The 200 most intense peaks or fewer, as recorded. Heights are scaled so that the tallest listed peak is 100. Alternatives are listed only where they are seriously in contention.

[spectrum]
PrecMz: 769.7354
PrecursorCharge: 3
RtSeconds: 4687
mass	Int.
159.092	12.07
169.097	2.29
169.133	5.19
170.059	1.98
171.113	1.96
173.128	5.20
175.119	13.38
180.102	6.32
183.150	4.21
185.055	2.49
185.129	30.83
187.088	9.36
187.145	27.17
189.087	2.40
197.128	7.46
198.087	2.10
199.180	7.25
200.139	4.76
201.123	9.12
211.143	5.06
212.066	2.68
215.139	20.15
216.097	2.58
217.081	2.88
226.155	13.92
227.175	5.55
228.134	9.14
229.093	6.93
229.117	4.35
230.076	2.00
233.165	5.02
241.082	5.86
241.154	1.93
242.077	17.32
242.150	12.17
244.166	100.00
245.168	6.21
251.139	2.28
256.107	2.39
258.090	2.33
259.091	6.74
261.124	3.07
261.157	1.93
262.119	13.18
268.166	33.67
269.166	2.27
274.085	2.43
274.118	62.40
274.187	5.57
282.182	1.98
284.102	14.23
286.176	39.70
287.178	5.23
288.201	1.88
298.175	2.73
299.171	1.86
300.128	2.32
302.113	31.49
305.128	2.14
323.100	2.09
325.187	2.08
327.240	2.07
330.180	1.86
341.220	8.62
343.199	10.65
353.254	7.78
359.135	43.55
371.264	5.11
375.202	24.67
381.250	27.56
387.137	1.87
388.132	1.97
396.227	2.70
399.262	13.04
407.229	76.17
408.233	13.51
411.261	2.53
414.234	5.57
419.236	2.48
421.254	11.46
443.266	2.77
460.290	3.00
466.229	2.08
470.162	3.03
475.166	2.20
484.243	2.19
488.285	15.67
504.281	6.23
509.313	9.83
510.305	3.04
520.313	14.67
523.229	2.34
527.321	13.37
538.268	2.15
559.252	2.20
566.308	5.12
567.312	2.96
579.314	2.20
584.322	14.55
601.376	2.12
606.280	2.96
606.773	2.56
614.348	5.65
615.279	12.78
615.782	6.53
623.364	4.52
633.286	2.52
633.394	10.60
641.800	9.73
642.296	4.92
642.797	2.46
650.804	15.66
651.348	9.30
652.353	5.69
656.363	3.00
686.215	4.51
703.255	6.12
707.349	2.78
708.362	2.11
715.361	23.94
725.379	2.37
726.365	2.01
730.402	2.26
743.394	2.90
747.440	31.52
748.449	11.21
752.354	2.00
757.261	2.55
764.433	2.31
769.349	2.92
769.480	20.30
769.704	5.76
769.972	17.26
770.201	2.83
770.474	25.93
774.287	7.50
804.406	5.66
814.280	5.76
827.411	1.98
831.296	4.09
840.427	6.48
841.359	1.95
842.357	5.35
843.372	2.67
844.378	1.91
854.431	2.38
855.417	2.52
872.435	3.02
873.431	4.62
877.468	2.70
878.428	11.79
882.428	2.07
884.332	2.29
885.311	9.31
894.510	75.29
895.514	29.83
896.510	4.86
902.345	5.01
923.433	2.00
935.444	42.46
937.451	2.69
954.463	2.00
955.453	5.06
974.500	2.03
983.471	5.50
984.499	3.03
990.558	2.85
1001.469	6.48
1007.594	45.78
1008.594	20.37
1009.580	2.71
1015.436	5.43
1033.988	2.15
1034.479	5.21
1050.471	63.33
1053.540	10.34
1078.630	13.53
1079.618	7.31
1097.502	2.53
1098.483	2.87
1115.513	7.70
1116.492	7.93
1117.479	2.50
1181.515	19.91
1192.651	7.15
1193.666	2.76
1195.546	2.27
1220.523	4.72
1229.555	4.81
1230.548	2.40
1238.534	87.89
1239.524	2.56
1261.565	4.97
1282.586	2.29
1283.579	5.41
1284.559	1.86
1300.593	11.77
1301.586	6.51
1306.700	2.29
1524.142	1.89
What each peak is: 244.166 y2, 407.229 y3, 894.510 y7, 1007.594 y8, 286.176 b3, 268.166 b3-H2O, 747.440 y6, 185.129 b2, 895.514 y7+i, 381.250 b4-H2O, 375.202 internal-LFN, 1008.594 y8+i, 488.285 internal-LFNL, 520.313 y4, 226.155 y2-H2O, 1078.630 y9, 408.233 y3+i, 527.321 b5, 399.262 b4, 1300.593 b12, 748.449 y6+i, 343.199 internal-TIQ, 633.394 y5, 509.313 b5-H2O, 341.220 internal-NLL, 1115.513 b10, 1301.586 b12+i, 1001.469 b9, 504.281 internal-NLLY, 245.168 y2+i, 614.348 b6, 983.471 b9-H2O, 1283.579 b12-NH3, 287.178 b3+i, 371.264 a4, 896.510 y7+2i, 1229.555 b11, 872.435 b8, 743.394 b7, 1098.483 b10-NH3, 990.558 y8-NH3, 1097.502 b10-H2O, 855.417 b8-NH3, 1230.548 b11+i, 854.431 b8-H2O, 725.379 b7-H2O, 300.128 internal-NNA, 1282.586 b12-H2O, 1306.700 y11, 269.166 b3-H2O+i, 475.166 internal-SEEE, 708.362 y18³⁺, 325.187 internal-TIQ-H2O, 882.428 y15-NH3²⁺, 726.365 b7-NH3, 388.132 internal-EEE, 299.171 internal-NAL
First choice: ALTIQSEEENNALFNLLYPK [near certain]
Mods: none
Monoisotopic mass: 2306.1794 Da
Backbone bonds with an ion: 17 of 19
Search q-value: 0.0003
Source protein: C-type lectin domain-containing protein (PSYICH_LOCUS7453, A0A9P0CV82)
Location: 71-90
Measured neutral mass: 2306.184 Da
Stretches of unproven order: A1-L2, P19-K20

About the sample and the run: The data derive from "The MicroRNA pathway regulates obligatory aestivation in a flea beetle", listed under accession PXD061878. The specimen is from Psylliodes chrysocephalus. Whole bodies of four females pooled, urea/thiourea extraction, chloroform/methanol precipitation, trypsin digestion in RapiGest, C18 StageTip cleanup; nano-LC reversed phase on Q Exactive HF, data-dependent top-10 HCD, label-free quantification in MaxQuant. Sample details: material: whole body, adult females (pool of 4). Proteins were subjected to digestion with trypsin. For these spectra the fragmentation method was HCD.